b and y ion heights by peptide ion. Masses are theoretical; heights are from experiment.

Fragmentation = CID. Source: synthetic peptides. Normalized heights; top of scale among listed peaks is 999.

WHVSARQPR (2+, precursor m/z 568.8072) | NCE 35
175.119(156) = y1
255.627(125) = b4++
272.172(343) = y2
278.669(62) = y4++
324.146(937) = b2
357.704(125) = y6++
369.196(156) = b6++
400.230(250) = y3
407.238(406) = y7++
423.214(562) = b3
433.225(94) = b7++
475.768(780) = y8++
481.751(312) = b8++
510.246(375) = b4
556.331(999) = y4
581.283(125) = b5
627.369(187) = y5
714.401(468) = y6
737.384(219) = b6
813.469(343) = y7
865.443(250) = b7
962.495(281) = b8

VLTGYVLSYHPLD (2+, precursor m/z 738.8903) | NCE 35
213.160(10) = b2
247.129(20) = y2
314.207(60) = b3
344.182(330) = y3
366.172(10) = y6++
371.229(40) = b4
472.248(30) = y8++
481.241(290) = y4
534.292(230) = b5
553.779(70) = y9++
567.303(30) = b10++
582.290(50) = y10++
615.830(340) = b11++
633.361(999) = b6
644.304(400) = y5
672.372(270) = b12++
689.356(120) = y12++
731.336(739) = y6
746.445(170) = b7
833.477(180) = b8
844.420(829) = y7
943.488(549) = y8
996.540(160) = b9
1106.552(130) = y9
1133.599(390) = b10
1163.573(220) = y10
1264.621(440) = y11

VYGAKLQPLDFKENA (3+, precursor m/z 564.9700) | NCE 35
263.139(136) = b2
380.721(37) = b7++
391.198(12) = b4
429.248(74) = b8++
461.235(12) = y4
467.237(284) = y8++
485.790(123) = b9++
519.293(62) = b5
531.267(12) = y9++
543.303(136) = b10++
608.304(74) = y5
651.856(25) = y11++
680.885(25) = b12++
687.375(37) = y12++
715.886(999) = y13++
723.331(234) = y6
745.406(37) = b13++
760.435(123) = b7
797.417(321) = y14++
802.428(62) = b14++
933.468(62) = y8

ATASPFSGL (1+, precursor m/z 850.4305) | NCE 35
423.224(20) = y4
428.214(10) = b5
520.277(999) = y5
575.282(120) = b6
607.309(250) = y6
662.314(140) = b7
678.346(80) = y7
719.336(130) = b8
779.393(10) = y8

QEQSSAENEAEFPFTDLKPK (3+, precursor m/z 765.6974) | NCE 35
244.166(110) = y2
258.108(40) = b2
351.213(40) = y6++
372.261(40) = y3
386.167(30) = b3
424.747(10) = y7++
473.199(420) = b4
485.345(180) = y4
546.808(460) = y9++
560.231(20) = b5
600.372(60) = y5
611.329(100) = y10++
631.268(30) = b6
646.848(180) = y11++
701.419(110) = y6
711.369(100) = y12++
832.912(619) = y14++
848.488(80) = y7
868.430(999) = y15++
874.354(20) = b8
911.947(929) = y16++
945.540(759) = y8
955.463(909) = y17++
1003.396(20) = b9
1019.492(410) = y18++
1026.463(50) = b18++
1074.433(50) = b10
1084.013(50) = y19++
1092.609(190) = y9
1203.476(70) = b11
1221.651(100) = y10
1292.688(30) = y11
1350.544(30) = b12

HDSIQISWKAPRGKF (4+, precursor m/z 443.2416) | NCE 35
166.086(154) = y1
170.566(11) = b3++
202.124(11) = y5+++
225.803(66) = y6+++
227.108(22) = b4++
253.093(11) = b2
268.501(33) = y7+++
291.138(110) = b5++
294.181(33) = y2
302.682(44) = y5++
330.527(99) = y8+++
338.200(132) = y6++
340.125(121) = b3
347.680(77) = b6++
351.203(44) = y3
359.538(373) = y9+++
365.858(22) = b9+++
389.537(44) = b10+++
391.196(154) = b7++
397.233(176) = y10+++
402.248(307) = y7++
421.888(977) = b11+++
453.209(154) = b4
473.921(22) = b12+++
477.614(285) = y12+++
484.235(44) = b8++
495.288(395) = y8++
506.624(22) = y13+++
507.304(33) = y4
535.627(714) = b14+++
538.804(999) = y9++
544.967(99) = y14+++
548.283(22) = b9++
581.268(626) = b5
595.346(736) = y10++
604.357(121) = y5
659.375(241) = y11++
675.394(209) = y6
694.352(99) = b6
781.384(33) = b7
803.489(66) = y7

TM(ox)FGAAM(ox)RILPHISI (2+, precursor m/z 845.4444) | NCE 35
453.180(10) = b4
469.277(30) = y4
524.217(20) = b5
548.321(40) = y9++
566.330(519) = y5
611.310(20) = b11++
647.869(220) = y12++
679.414(420) = y6
721.403(40) = y13++
736.381(809) = b13++
779.897(260) = b14++
792.498(10) = y7
794.921(20) = y14++
898.391(10) = b8
948.599(30) = y8
1011.475(60) = b9
1095.634(20) = y9
1124.559(999) = b10
1166.671(20) = y10
1221.612(20) = b11
1237.708(10) = y11
1294.730(30) = y12
1358.671(20) = b12
1441.798(20) = y13

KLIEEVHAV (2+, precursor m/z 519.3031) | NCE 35
189.123(74) = y2
213.129(11) = y4++
242.186(63) = b2
242.660(32) = b4++
326.182(179) = y3
355.270(74) = b3
398.714(21) = y7++
425.251(999) = y4
455.256(116) = y8++
460.764(810) = b8++
484.313(105) = b4
554.293(105) = y5
613.356(158) = b5
683.336(189) = y6
712.424(210) = b6
796.420(558) = y7
849.483(252) = b7
909.504(421) = y8
920.520(53) = b8